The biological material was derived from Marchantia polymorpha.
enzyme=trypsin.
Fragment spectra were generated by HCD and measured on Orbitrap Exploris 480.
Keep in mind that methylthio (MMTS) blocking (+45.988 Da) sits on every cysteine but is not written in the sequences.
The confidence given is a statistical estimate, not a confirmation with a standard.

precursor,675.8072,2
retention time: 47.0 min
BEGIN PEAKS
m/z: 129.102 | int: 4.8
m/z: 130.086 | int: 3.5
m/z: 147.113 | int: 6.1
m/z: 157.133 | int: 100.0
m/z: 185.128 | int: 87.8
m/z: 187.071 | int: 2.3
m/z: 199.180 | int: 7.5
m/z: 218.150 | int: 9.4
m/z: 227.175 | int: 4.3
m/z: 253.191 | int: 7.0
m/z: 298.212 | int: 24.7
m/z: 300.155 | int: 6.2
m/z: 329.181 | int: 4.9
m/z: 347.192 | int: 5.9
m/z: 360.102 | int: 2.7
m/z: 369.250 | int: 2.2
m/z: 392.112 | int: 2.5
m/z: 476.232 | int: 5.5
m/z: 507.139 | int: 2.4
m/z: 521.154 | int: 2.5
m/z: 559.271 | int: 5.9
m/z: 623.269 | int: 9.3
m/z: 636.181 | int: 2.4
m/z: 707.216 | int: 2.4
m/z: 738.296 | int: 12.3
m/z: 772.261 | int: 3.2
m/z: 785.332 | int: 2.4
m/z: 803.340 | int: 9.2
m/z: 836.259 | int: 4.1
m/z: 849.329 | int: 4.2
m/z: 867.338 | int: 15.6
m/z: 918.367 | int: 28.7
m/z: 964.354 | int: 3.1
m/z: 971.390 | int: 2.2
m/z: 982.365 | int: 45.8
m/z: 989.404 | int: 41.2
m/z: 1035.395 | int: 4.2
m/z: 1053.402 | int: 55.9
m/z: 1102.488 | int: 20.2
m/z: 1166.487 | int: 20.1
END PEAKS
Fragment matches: {"y1": 147.113, "y2": 218.150, "y3": 347.192, "y4": 476.232, "y5": 623.269, "y6": 738.296, "y7": 867.338, "y8": 982.365, "y9": 1053.402, "y10": 1166.487, "b2": 185.128, "b3": 298.212, "b4": 369.250, "y1-H2O": 129.102, "y1-NH3": 130.086, "y3-H2O": 329.181, "y5-CH4SO": 559.271, "y7-CH4SO": 803.340, "y7-H2O": 849.329, "y8-CH4SO": 918.367, "y8-H2O": 964.354, "y9-CH4SO": 989.404, "y9-H2O": 1035.395, "y10-CH4SO": 1102.488, "a2": 157.133, "internal AD": 187.071, "internal LL-CO": 199.180, "internal LL": 227.175, "internal LAD": 300.155, "internal DED": 360.102, "internal EDM[Oxidation]": 392.112, "internal DEDM[Oxidation]": 507.139, "internal EDM[Oxidation]E": 521.154}
Proposed peptide: ALLADEDM[Oxidation]EEAK (confident)
PTMs: oxidation on M8; Molecular formula: C55H91N13O24S; Calculated mass: 1349.6021 Da; Precursor error: -1.6 ppm; Explained intensity: 96%; Cleavages seen: 10 of 11; Protein's organism: Marchantia polymorpha